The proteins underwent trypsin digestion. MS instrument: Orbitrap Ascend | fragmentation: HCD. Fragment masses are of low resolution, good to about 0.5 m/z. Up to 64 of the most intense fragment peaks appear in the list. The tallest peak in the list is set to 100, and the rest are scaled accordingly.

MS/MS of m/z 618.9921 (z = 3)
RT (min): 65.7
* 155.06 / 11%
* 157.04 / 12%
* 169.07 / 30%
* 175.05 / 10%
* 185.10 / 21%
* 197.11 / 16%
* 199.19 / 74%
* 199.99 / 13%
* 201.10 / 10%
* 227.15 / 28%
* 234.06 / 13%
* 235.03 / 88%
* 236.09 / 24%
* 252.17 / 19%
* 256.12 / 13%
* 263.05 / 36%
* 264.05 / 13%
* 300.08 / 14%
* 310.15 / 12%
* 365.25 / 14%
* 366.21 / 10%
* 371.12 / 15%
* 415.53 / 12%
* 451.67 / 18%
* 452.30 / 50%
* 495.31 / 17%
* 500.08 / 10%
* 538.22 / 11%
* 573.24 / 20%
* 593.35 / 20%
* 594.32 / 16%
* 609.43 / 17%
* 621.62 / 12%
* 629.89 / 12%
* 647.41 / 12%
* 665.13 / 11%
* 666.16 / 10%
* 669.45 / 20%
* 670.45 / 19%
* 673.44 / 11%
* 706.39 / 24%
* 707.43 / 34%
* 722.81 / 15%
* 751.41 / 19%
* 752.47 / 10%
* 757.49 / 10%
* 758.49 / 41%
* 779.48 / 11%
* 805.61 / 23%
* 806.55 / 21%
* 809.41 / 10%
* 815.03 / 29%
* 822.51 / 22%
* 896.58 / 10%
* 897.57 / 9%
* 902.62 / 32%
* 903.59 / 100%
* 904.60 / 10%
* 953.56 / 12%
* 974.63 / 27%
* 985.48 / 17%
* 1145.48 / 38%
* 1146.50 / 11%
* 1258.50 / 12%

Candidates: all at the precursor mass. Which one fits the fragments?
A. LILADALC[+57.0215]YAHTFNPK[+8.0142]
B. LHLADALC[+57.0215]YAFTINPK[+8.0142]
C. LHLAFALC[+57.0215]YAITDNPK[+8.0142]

A

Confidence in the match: 0.99
Interpreted peaks:
155.06 y(1)+
199.19 a(2)+
227.15 b(2)+
252.17 y(2)+
366.21 y(3)+
495.31 y(4)-H2O+
573.24 y(9)++
629.89 y(10)++
722.81 y(12)++
751.41 y(6)+
752.47 y(6)+ 13C
758.49 y(13)++
815.03 y(14)++
822.51 y(7)+
985.48 y(8)+
1145.48 y(9)+
1146.50 y(9)+ 13C
1258.50 y(10)+